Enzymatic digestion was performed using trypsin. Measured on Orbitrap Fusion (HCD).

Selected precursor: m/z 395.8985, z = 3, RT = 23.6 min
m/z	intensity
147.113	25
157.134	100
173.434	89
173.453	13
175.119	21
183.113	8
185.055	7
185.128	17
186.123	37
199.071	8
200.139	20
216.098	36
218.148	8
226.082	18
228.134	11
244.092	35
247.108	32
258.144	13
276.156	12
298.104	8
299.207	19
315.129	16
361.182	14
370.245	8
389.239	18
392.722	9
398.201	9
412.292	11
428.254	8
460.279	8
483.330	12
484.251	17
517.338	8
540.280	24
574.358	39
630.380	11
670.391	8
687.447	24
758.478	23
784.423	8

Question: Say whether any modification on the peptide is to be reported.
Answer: None.

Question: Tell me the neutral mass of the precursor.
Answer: From (m/z − 1.00728) × 3 we get 1184.674 Da.

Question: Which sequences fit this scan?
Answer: ALNEALGKIEK
Reliability: confident
Alternative assignments: none found

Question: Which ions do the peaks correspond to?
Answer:
mz,ion
147.11,y1
157.13,a2
185.13,b2
258.14,y2-H2O
276.16,y2
299.21,internal LGK
315.13,internal NEA
370.25,internal ALGK
389.24,y3
412.29,internal LGKI
428.25,internal GKIE
517.34,y4
574.36,y5
687.45,y6
758.48,y7

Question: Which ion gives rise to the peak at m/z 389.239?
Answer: m/z 389.239: y3, the last 3 residues (IEK), charge 1+.

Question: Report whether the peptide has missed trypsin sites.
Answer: Cleavage was missed after K8, for a total of 1.

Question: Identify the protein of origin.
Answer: Protein RecA (recA, Q18BJ4), residues 10 to 20.